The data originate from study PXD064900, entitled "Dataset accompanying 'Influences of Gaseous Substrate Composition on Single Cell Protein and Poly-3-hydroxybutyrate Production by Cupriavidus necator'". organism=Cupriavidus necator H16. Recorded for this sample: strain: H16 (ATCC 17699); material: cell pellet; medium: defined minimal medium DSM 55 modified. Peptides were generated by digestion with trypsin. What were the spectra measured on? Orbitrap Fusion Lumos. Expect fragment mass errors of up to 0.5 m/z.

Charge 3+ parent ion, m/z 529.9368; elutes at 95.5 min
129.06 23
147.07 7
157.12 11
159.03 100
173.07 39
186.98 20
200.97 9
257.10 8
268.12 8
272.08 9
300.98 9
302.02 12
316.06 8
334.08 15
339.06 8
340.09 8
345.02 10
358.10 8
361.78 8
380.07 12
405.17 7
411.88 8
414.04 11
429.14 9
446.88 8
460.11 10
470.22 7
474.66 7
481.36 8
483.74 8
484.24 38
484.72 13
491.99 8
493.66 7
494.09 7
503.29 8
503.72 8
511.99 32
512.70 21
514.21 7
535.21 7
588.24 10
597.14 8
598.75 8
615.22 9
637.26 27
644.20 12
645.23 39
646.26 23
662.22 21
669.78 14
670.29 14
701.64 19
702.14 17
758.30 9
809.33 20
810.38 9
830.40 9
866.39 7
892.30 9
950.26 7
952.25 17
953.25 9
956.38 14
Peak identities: y4 at 460.11, y5 at 588.24, y6 at 645.23, y7 at 758.30, b2 at 173.07, b3 at 272.08, b9 at 830.40, y1-H2O at 157.12, b11-H2O²⁺ at 491.99, b8²⁺ or y7²⁺ at 380.07
Peptide call: ATVEEASAALGQDLGR (almost certain)
Calculated monoisotopic mass: 1586.7900 Da
Error: -0.9 ppm
Backbone bonds with an ion: 6 of 15
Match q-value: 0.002
Protein: Malonyl CoA-acyl carrier protein transacylase (fabD, Q0K8M0)
Residues: 29-44
Taxon: Cupriavidus necator